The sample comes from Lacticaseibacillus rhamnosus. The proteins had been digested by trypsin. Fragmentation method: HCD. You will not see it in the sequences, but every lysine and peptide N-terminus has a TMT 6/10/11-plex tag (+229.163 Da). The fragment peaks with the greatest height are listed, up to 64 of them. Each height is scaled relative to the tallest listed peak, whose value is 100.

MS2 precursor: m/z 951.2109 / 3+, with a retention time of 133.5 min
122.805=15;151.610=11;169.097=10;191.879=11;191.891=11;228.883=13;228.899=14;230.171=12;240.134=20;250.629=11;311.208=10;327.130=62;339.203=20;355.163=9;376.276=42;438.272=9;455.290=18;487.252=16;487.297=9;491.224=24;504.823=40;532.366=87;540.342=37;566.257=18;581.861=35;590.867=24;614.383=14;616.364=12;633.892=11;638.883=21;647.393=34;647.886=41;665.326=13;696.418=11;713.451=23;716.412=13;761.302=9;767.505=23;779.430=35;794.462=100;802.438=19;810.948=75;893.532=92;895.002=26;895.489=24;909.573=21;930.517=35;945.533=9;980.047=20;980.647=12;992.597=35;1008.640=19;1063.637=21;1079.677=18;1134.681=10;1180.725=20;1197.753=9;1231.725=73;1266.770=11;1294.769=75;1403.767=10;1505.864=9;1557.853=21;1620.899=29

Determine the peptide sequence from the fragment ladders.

Precursor m/z 951.2109, charge 3+, neutral mass 2850.611 Da.

Beginning at water plus a proton (19.018), read the y ions from the C-terminus:
y1 376.276: +357.258 = K(+229.16)
y? 532.366: +156.090 = possibly R, or G + V (order not shown)
y? 647.393: +115.027 = D
y? 794.462: +147.069 = F
y? 893.532: +99.070 = V
y? 992.597: +99.065 = V
y? 1063.637: +71.040 = A
y? 1134.681: +71.044 = A
y? 1231.725: +97.044 = P
y? 1403.767: +172.042 = possibly D + G (order not shown)
y? 1557.853: +154.086 = possibly G + P (order not shown)
From: last y ion; to: whole peptide (MH+); difference: 1293.77 = a gap, not read here

The b series is read from the N-terminus and starts from a proton (1.007):
b? 614.383: +613.376 = a gap, not read here
b? 713.451: +99.068 = V
b? 909.573: +196.122 = possibly P + V (order not shown)
b? 1008.640: +99.067 = V
b? 1079.677: +71.037 = A
b? 1180.725: +101.048 = T
b? 1294.769: +114.044 = N
b? 1505.864: +211.095 = possibly N + P (order not shown)
b? 1620.899: +115.035 = D

Given the precursor mass, the b ion at 1505.864 and the y ion at 1403.767 break bonds that are 57.01 apart: G

Reading, N- to C-terminus: <613.376>V<196.122>VATN<154.086>GDPAAVVFD<156.090>K (unresolved stretches are given as masses).

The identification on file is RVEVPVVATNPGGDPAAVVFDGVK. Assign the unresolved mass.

Gap 613.376 -> (+229.16)-RVE (613.375)
Gap 196.122 -> PV (196.121)
Gap 154.086 -> PG (154.074)
Gap 156.090 -> GV (156.090)
Calculated mass 2850.601 Da; observed 2850.611 Da.

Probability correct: 99%
Ion assignments: 794.462: y5, 893.532: y6, 532.366: y3, 810.948: b14^2, 1294.769: b10, 1231.725: y10, 327.130: internal PGGD, 376.276: y1, 647.886: b10^2, 504.823: b7^2, 540.342: b8^2, 992.597: y7, 581.861: b9-H2O^2, 930.517: b17^2, 779.430: y14^2, 647.393: y4, 1620.899: b14, 895.002: b16^2, 590.867: b9^2, 713.451: b4, 1063.637: y8, 638.883: b10-H2O^2, 909.573: b6, 1557.853: y14, 980.047: b18^2, 339.203: internal PAAV, 240.134: internal PAA, 1180.725: b9, 802.438: b14-NH3^2, 1008.640: b7, 1079.677: b8, 455.290: b6^2, 614.383: b3, 716.412: b12-NH3^2, 230.171: tag ion, 616.364: y10^2, 980.647: a7, 1266.770: a10, 696.418: b11^2, 1134.681: y9, 1403.767: y12, 169.097: internal PA, 1505.864: b13, 945.533: precursor-NH3^3, 355.163: internal DPAA, 438.272: internal PAAVV